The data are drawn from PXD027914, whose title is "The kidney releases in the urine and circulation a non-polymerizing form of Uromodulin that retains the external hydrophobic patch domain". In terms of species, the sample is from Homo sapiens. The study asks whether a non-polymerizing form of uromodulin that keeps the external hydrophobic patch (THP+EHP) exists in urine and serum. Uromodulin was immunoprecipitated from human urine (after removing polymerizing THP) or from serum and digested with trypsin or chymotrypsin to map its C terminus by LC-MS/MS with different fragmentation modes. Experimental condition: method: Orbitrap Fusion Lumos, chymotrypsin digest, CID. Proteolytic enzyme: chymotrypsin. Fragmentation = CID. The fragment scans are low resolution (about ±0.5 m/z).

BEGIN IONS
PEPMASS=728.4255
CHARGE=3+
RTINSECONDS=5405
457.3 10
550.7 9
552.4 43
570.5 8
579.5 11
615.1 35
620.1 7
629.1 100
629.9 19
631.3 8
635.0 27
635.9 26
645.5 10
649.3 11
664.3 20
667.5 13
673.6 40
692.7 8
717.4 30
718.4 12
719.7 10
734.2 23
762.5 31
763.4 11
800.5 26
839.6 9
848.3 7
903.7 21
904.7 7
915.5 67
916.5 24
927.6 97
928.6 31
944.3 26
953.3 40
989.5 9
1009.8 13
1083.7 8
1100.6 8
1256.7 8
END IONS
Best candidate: FGQVRLVDGKGVPIPNKVIF
Assignment confidence: secure
Modifications: none; Explained intensity: 65%; Protein: Alpha-2-macroglobulin (A2M, P01023); Residues: 366-385
Peak annotations:
- y6, 717.4
- y8 +PI, 927.6
- y10 +GV, 1083.7
- y12^2+ +GK, 635.0
- y13^2+ +D, 692.7
- b7, 800.5
- b8 +D, 915.5
- b10 +GK, 1100.6
- b10^2+, 550.7
- b11^2+ +G, 579.5
- b12 +V, 1256.7
- b12^2+, 629.1
- b14^2+ +PI, 734.2
- b16^2+ +PN, 839.6
- b17^2+ +K, 903.7
- b18^2+ +V, 953.3
- b18-18^2+, 944.3
- b19^2+ or y19-18^2+, 1009.8
- y6 M+1, 718.4
- b8 M+1, 916.5
- y8 M+1, 928.6